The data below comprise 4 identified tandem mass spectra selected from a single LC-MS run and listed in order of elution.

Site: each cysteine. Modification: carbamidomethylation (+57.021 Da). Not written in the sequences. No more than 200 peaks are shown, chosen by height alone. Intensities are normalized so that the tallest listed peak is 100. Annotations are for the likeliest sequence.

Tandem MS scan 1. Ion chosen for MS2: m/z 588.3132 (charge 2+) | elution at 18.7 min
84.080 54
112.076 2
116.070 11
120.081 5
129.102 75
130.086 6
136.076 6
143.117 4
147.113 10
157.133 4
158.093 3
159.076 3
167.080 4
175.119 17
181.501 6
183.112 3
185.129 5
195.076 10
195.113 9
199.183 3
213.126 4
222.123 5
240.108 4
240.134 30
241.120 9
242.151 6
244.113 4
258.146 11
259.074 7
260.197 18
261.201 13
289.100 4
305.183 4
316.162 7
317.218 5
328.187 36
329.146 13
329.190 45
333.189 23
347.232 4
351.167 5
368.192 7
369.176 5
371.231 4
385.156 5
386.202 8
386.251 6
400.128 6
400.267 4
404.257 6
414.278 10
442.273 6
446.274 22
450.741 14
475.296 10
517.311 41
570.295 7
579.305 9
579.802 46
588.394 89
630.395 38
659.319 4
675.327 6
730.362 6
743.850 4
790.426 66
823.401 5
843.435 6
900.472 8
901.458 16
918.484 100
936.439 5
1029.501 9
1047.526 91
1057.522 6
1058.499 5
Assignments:
84.080 imm K-NH3
157.133 internal-LA-CO
158.093 y1-NH3
159.076 internal-GT
175.119 y1
185.129 internal-LA
240.134 b2-H2O
241.120 b2-NH3
242.151 internal-ALG
258.146 b2
289.100 internal-QC
316.162 y3-NH3
333.189 y3
368.192 b3-H2O
369.176 b3-NH3
386.202 b3
446.274 y4
517.311 y5
579.305 prec-H2O++
579.802 prec-NH3++
630.395 y6
659.319 b5
730.362 b6
790.426 y7
843.435 b7
901.458 y8-NH3
918.484 y8
1047.526 y9
Potential peptides: {"KEQCLALGTR": "99%"}
Theoretical neutral mass: 1174.6128 Da; Stretches of unproven order: G8-T9

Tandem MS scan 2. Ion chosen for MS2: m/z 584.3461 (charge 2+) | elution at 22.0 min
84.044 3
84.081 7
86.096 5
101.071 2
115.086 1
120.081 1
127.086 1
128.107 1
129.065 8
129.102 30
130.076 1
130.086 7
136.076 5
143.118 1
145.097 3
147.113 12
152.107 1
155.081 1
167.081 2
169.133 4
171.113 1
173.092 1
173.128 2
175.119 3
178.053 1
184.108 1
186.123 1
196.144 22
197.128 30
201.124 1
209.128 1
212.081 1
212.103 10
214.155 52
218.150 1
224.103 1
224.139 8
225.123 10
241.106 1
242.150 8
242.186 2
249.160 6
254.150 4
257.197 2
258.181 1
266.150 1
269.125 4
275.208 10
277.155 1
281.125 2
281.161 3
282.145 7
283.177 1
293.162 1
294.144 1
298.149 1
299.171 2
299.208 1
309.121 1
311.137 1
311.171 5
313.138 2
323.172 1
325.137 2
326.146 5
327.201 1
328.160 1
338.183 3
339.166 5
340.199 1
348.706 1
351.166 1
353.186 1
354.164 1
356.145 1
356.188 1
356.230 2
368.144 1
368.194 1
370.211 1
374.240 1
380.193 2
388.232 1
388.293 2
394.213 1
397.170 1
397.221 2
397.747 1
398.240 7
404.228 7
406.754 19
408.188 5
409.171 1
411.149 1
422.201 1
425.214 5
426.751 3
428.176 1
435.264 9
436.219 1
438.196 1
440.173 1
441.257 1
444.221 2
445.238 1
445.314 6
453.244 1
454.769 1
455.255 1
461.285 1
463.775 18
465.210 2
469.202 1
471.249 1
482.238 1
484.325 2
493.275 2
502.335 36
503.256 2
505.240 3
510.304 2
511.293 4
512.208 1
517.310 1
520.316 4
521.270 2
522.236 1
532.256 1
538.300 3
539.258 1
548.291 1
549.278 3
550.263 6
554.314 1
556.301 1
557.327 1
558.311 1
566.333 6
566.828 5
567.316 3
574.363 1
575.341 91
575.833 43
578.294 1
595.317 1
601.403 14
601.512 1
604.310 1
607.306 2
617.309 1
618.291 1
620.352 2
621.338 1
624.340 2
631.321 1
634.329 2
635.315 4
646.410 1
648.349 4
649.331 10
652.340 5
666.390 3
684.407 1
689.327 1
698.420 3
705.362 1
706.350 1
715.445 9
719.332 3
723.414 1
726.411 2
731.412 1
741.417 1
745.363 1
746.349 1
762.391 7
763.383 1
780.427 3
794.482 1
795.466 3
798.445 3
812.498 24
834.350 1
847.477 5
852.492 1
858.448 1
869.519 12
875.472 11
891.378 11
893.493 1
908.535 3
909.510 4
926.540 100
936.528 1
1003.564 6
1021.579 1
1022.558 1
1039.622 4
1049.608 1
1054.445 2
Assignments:
84.044 imm Q-NH3
84.081 imm K-NH3
86.096 imm L/I
101.071 a1
127.086 internal-GP-CO
129.102 y1-H2O
130.086 y1-NH3
143.118 internal-IG-CO
147.113 y1
155.081 internal-GP
171.113 internal-IG
184.108 internal-PN-CO
212.103 internal-PN
214.155 a2
224.139 b2-H2O
225.123 b2-NH3
242.150 b2
242.186 internal-LK
257.197 y2-H2O
258.181 y2-NH3
269.125 internal-GPN
275.208 y2
281.161 b3-H2O
282.145 b3-NH3
299.171 b3
299.208 internal-GLK
311.171 internal-PNV
326.146 internal-GGPN
327.201 internal-VGGL
328.160 internal-NVGG
338.183 b4-H2O
339.166 b4-NH3
356.230 internal-GGLK
368.194 internal-GPNV
388.293 y3
398.240 y8-NH3++
406.754 y8++
425.214 internal-PNVGG
426.751 y9-NH3++
435.264 y9++
436.219 b5-NH3
445.314 y4
453.244 b5
463.775 y10++
502.335 y5
511.293 b11++
520.316 y11++
538.300 internal-PNVGGL
549.278 b6-H2O
550.263 b6-NH3
575.341 prec-H2O++
575.833 prec-NH3++
601.403 y6
648.349 b7-H2O
649.331 b7-NH3
698.420 y7-NH3
705.362 b8-H2O
706.350 b8-NH3
715.445 y7
762.391 b9-H2O
795.466 y8-NH3
812.498 y8
852.492 y9-NH3
869.519 y9
875.472 b10-H2O
909.510 y10-NH3
926.540 y10
1003.564 b11-H2O
1021.579 b11
1039.622 y11
Potential peptides: {"QIGGPNVGGLKK": "99%"}
Theoretical neutral mass: 1166.6772 Da; Organism: Pisum sativum; Stretches of unproven order: none

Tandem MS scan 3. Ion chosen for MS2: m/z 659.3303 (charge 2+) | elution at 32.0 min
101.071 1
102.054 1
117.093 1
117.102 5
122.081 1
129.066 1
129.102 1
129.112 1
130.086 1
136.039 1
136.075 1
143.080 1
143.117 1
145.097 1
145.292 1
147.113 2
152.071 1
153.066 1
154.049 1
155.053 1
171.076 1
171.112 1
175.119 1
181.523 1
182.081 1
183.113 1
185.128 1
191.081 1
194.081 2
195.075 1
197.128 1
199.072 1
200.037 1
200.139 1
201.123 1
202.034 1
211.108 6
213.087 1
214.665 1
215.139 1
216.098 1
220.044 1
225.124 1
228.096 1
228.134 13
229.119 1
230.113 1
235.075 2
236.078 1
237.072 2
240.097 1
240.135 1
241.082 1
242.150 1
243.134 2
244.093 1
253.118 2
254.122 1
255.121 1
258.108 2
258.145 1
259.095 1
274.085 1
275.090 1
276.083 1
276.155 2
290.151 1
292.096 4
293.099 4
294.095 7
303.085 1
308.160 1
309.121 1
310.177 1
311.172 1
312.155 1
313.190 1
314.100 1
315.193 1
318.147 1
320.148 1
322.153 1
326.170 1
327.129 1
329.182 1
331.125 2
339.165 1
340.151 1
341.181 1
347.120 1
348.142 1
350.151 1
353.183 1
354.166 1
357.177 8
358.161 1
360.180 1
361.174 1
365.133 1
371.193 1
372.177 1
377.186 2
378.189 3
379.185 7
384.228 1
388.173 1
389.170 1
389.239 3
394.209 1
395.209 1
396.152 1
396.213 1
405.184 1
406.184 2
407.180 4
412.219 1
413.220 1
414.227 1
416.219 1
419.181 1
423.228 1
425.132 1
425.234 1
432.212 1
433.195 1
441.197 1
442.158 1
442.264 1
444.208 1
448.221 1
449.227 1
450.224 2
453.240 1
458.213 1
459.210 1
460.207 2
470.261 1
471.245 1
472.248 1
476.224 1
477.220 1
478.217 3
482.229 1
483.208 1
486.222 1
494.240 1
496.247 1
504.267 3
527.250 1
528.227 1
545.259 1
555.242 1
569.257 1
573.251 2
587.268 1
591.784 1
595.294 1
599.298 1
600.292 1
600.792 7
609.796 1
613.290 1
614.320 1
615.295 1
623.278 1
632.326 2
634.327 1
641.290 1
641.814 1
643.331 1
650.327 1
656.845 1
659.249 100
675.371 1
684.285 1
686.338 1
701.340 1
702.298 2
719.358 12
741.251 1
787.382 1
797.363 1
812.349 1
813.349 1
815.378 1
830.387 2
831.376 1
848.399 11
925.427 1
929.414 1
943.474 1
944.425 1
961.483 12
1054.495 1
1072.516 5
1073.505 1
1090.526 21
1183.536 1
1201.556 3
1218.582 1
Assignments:
101.071 imm Q
102.054 imm E
129.102 y1-H2O
130.086 y1-NH3
147.113 y1
200.139 a2
201.123 internal-DL-CO
211.108 b2-NH3
215.139 internal-EL-CO
216.098 internal-SQ
225.124 internal-EL-H2O
228.134 b2
229.119 internal-DL
230.113 internal-QE-CO
240.097 internal-QE-H2O
243.134 internal-EL
244.093 internal-QD
258.108 internal-QE
258.145 y2-H2O
276.155 y2
329.182 a3
331.125 internal-SQD
339.165 b3-H2O
340.151 b3-NH3
353.183 internal-QEL-H2O
354.166 internal-ELE-H2O
357.177 b3
358.161 internal-DLE
360.180 y6++
371.193 internal-QEL
372.177 internal-ELE
389.239 y3
442.264 a4
444.208 internal-SQDL
459.210 internal-ELES
470.261 b4
486.222 internal-QDLE
504.267 y4
599.298 b5
600.792 y10-H2O++
609.796 y10++
614.320 y5-H2O
615.295 y5-NH3
632.326 y5
650.327 prec-H2O++
686.338 b6
701.340 y6-H2O
719.358 y6
797.363 b7-NH3
830.387 y7-H2O
831.376 y7-NH3
848.399 y7
929.414 b8
943.474 y8-H2O
961.483 y8
1072.516 y9-H2O
1073.505 y9-NH3
1090.526 y9
1201.556 y10-NH3
1218.582 y10
Potential peptides: {"VQELESQDLEK": "99%"}
Theoretical neutral mass: 1316.6460 Da; Stretches of unproven order: none

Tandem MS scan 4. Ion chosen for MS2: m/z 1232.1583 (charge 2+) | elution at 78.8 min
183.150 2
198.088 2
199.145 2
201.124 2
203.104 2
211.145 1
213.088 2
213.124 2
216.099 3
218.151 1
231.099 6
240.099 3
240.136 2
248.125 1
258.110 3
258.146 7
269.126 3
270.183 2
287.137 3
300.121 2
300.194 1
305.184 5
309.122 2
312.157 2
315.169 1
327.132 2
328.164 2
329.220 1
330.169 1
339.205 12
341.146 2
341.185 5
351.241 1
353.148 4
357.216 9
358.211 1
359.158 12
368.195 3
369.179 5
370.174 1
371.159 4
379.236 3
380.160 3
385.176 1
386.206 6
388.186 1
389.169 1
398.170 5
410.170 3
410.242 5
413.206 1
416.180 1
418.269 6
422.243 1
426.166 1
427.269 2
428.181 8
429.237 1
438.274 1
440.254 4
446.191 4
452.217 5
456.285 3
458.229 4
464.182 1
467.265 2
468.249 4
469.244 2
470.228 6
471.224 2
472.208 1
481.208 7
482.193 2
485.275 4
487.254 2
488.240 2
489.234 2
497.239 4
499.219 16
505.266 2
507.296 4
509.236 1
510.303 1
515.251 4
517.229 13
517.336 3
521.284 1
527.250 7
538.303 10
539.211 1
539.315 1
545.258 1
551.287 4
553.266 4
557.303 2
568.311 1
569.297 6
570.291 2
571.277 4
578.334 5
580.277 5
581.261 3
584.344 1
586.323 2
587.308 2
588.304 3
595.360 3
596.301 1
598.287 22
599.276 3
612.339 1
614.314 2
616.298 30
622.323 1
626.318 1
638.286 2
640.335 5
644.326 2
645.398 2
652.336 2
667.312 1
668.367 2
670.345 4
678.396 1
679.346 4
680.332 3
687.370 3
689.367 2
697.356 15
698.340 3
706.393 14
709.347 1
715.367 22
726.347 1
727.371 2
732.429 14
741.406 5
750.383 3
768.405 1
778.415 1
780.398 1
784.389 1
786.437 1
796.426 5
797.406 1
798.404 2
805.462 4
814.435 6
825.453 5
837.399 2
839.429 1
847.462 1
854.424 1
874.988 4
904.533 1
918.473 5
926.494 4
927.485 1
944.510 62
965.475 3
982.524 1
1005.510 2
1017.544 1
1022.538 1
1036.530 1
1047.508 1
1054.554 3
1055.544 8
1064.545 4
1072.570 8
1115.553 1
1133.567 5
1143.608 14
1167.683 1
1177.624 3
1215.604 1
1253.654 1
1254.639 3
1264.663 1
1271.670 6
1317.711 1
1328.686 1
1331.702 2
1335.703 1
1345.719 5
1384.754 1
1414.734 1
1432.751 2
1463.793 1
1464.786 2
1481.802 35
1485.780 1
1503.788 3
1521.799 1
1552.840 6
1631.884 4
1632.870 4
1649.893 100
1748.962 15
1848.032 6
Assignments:
183.150 internal-PL-CO
198.088 internal-QS-H2O
199.145 internal-VV
201.124 y2-NH3
203.104 a2
211.145 internal-PL
213.088 b2-H2O
216.099 internal-QS
218.151 y2
231.099 b2
240.099 internal-EQ-H2O
240.136 internal-SAV-H2O
258.110 internal-EQ
258.146 internal-SAV
269.126 internal-QSA-H2O
270.183 internal-AVV
287.137 internal-QSA
300.121 internal-PDS
300.194 internal-VLS
305.184 y3
315.169 internal-SQV
328.164 internal-QAQ
339.205 internal-PLQ
341.146 b3-H2O
357.216 internal-SAVV
359.158 b3
379.236 internal-PAPL
386.206 internal-QSAV
410.242 internal-APLQ
416.180 internal-EQSA
418.269 y4
428.181 b4-H2O
446.191 b4
489.234 a5
499.219 b5-H2O
507.296 internal-PAPLQ
517.229 b5
517.336 y5
527.250 internal-PDSQV
538.303 internal-PLQAQ
578.334 internal-PAPLQA
588.304 a6
598.287 b6-H2O
599.276 b6-NH3
616.298 b6
640.335 internal-PDSQVL
645.398 y6
687.370 a7
697.356 b7-H2O
698.340 b7-NH3
715.367 b7
732.429 y7
741.406 y14++
768.405 y15-NH3++
786.437 a8
796.426 b8-H2O
797.406 b8-NH3
814.435 b8
825.453 y16++
847.462 y8
874.988 y17++
926.494 y9-H2O
927.485 y9-NH3
944.510 y9
982.524 b10
1054.554 y10-H2O
1055.544 y10-NH3
1072.570 y10
1143.608 y11
1253.654 y12-H2O
1254.639 y12-NH3
1271.670 y12
1384.754 y13
1463.793 y14-H2O
1464.786 y14-NH3
1481.802 y14
1552.840 y15
1631.884 y16-H2O
1649.893 y16
1748.962 y17
1848.032 y18
Potential peptides: {"TEQSAVVVPAPLQAQPDSQVLSAK": "99%"}
Theoretical neutral mass: 2462.3017 Da; Organism: Pisum sativum; Stretches of unproven order: T1-E2, A23-K24

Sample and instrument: The sample was sourced from Lathyrus oleraceus. Recorded for this sample: material: chloroplast membrane fraction; extract: sucrose gradient membrane fraction, in-gel tryptic digest. Proteins were proteolysed with trypsin. The instrument in this experiment was Orbitrap Eclipse.